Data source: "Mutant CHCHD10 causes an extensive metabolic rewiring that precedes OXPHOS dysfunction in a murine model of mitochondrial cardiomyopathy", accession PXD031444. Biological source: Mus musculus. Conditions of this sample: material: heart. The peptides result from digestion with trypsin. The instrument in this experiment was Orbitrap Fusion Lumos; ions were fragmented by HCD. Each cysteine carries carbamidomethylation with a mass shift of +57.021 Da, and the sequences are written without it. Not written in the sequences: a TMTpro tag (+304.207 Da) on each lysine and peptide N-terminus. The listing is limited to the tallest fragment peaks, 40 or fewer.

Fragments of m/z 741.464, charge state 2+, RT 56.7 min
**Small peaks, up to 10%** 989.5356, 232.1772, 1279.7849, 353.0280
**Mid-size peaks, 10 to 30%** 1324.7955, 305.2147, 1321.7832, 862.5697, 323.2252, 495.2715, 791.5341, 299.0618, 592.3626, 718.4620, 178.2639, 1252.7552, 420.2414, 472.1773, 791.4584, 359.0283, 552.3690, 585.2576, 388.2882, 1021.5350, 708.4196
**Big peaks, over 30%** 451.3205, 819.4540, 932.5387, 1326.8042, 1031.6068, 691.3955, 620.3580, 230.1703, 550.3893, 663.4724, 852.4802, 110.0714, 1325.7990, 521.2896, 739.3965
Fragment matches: y1 451.3205 | y4 791.5341 | y5 862.5697 | b1 420.2414 | b2 521.2896 | b3 620.3580 | b4 691.3955 | b7 1031.6068 | a3 592.3626 | whole tag 305.2147
Sequence: DTVANILK
Probability: 95%
Chemical formula: C54[13C]14H118N12[15N]4O19; Calculated monoisotopic mass: 1480.9110 Da; Explained intensity: 32%; Cleavages seen: 5 of 7; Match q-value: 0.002; Protein match: DNA replication ATP-dependent helicase/nuclease DNA2 (Dna2, Q6ZQJ5); Species: Mus musculus; Precursor neutral mass: 1480.913 Da